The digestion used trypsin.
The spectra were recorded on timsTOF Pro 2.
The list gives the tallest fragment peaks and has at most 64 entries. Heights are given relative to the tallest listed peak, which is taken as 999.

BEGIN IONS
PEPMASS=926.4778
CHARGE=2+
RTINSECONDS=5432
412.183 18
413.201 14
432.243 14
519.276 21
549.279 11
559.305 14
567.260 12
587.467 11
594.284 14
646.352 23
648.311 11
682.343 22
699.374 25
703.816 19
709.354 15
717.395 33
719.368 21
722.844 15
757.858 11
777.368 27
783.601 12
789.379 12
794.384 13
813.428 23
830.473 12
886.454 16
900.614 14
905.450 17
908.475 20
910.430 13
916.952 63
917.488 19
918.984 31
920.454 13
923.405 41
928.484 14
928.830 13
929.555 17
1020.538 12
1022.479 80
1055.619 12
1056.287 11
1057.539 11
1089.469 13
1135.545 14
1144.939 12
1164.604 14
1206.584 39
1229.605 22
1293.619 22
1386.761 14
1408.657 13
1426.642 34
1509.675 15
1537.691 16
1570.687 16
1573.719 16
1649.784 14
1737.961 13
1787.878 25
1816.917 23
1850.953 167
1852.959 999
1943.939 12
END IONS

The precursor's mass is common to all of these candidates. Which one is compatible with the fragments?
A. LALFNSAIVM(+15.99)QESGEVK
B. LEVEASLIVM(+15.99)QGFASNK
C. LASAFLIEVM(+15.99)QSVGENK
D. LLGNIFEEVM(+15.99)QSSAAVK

Answer A: LALFNSAIVM(+15.99)QESGEVK. b and y ions with a match: 12 for A, 0 for B, 0 for C and 0 for D.

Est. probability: 0.99
Interpreted peaks:
  432.243 y(4)+
  519.276 y(5)+
  646.352 b(6)+
  648.311 y(6)+
  699.374 b(7)-H2O+
  717.395 b(7)+
  830.473 b(8)+
  917.488 precursor-H2O++
  923.405 y(8)+
  929.555 b(9)+
  1022.479 y(9)+
  1135.545 y(10)+
  1206.584 y(11)+
  1293.619 y(12)+
  1537.691 y(14)-NH3+
  1649.784 y(15)-H2O+